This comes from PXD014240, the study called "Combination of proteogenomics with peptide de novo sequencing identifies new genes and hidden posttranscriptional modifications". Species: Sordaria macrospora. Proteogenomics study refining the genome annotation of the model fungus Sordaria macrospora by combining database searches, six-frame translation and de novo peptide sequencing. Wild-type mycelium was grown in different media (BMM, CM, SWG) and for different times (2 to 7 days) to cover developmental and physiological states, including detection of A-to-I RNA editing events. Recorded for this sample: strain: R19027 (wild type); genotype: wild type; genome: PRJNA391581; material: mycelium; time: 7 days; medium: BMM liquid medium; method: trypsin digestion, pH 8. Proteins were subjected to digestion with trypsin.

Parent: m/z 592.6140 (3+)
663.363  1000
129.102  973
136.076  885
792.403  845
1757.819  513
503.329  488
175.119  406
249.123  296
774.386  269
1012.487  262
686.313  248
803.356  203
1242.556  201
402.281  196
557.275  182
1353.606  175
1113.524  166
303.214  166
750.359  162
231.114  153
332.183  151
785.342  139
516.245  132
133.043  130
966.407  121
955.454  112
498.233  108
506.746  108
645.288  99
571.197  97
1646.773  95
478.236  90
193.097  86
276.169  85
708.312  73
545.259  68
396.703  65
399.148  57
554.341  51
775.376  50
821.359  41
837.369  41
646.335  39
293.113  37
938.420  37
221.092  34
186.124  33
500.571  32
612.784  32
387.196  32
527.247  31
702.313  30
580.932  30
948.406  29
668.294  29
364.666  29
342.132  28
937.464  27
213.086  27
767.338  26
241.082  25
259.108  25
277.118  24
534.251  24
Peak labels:
175.119: y1 +R
303.214: y2 +K
402.281: y3 +V
503.329: y4 +T
663.363: y5 +C(+57.02)
332.183: y5 2+
792.403: y6 +E
396.703: y6 2+
955.454: y7 +Y
478.236: y7 2+
1012.487: y8 +G
506.746: y8 2+
1113.524: y9 +T
557.275: y9 2+
686.313: y11 2+ +EE
750.359: y12 2+ +K
1646.773: y13 +F
277.118: b2 +EF
534.251: b4 +KE
821.359: b7 +ETG
646.335: y5-NH3
774.386: y6-H2O
775.376: y6-NH3
937.464: y7-H2O
498.233: y8-NH3 2+
612.784: y10-H2O 2+
1353.606: y11-H2O
259.108: b2-H2O
387.196: b3-H2O
516.245: b4-H2O
645.288: b5-H2O
803.356: b7-H2O
966.407: b8-H2O
249.123: a2
193.097: int. GY-CO
221.092: int. GY
276.169: int. FK
293.113: int. YE
133.043: immonium C(cam)
136.076: immonium Y
Best match: EFKEETGYEC(+57.02)TVKR (99%)
Theoretical neutral mass: 1774.8196 Da
Bond coverage: 13 of 13
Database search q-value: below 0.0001
Protein: Nudix hydrolase domain-containing protein (SMACR_08825, A0A8S8ZEF6)
Position in protein: 177-190